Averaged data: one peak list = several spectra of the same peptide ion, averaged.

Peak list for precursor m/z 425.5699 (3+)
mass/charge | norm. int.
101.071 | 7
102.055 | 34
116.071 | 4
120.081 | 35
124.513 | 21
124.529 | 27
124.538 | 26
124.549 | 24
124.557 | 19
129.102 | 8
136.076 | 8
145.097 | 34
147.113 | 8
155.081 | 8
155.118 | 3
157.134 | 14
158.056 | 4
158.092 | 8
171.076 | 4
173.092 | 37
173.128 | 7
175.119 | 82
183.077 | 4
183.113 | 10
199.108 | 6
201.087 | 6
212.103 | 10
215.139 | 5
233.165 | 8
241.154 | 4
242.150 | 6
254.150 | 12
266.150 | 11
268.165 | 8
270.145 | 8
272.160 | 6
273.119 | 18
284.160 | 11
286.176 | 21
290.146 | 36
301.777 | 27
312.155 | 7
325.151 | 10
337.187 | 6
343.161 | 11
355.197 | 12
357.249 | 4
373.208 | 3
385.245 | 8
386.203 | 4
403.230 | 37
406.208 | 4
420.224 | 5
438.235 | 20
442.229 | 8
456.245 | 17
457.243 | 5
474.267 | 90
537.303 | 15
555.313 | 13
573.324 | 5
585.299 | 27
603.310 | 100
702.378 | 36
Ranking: {"TALSTVVEAIDR": "99%"}
Elemental formula: C54H95N15O20; Monoisotopic mass: 1273.6878 Da; Share of listed intensity explained: 53%; From protein: ATP-dependent 6-phosphofructokinase isozyme 1 (pfkA, P0A796); Residues: 142-153; Protein's organism: Escherichia coli; Order not fixed by the main ion series: T1-A2, T5-V6, E8-A9
Identified fragments:
immonium E	102.055
a2	145.097
b2-H2O	155.081
y1-NH3	158.092
b2	173.092
y1	175.119
int(EA-H2O)	183.077
int(EA)	201.087
int(ALS-H2O)	254.150
b3-H2O	268.165
int(ALS)	272.160
y2-NH3	273.119
b3	286.176
y2	290.146
b4-H2O	355.197
b4	373.208
y3-NH3	386.203
y3	403.230
b5-H2O	456.245
y4-NH3	457.243
b6-H2O	555.313
b6	573.324
y5-H2O	585.299
y5	603.310
y6	702.378

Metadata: Sample organism: Escherichia coli. How were the ions fragmented? By HCD.